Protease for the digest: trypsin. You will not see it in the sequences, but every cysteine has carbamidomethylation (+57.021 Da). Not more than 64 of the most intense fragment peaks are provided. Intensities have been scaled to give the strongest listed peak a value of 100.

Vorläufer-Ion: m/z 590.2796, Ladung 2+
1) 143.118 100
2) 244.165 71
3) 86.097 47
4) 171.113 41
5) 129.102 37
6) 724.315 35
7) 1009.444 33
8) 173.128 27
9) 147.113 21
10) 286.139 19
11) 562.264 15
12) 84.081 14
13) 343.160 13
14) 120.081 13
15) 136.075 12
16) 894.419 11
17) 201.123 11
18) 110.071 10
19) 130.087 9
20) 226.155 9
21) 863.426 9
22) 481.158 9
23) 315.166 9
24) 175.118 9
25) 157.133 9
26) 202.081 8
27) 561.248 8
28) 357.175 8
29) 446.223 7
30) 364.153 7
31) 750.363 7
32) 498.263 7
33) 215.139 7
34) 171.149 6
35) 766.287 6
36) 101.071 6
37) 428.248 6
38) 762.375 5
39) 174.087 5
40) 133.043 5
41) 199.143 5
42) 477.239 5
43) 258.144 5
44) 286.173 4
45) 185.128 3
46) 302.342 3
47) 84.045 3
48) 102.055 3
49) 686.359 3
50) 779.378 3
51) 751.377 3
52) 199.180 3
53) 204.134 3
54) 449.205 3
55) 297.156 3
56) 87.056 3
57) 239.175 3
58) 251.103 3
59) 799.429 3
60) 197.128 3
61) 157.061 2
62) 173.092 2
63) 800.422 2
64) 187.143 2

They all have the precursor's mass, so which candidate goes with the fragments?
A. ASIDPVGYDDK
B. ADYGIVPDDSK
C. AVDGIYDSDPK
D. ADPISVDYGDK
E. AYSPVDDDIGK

Option C: AVDGIYDSDPK.

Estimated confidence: 0.99
Fragment assignments: y1 +K (147.113), y2 +P (244.165), y4 +SD (446.223), y5 +D (561.248), y6 +Y (724.315), y8 +GI (894.419), y9 +D (1009.444), b2 +AV (171.113), b3 +D (286.139), b4 +G (343.160), y1-H2O (129.102), y1-NH3 (130.087), y2-H2O (226.155), a2 (143.118), a3 (258.144), a4 (315.166), internal-DGIY (449.205), internal-YDSD (481.158), K-NH3 immonium (84.081), L/I immonium (86.097), Y immonium (136.075)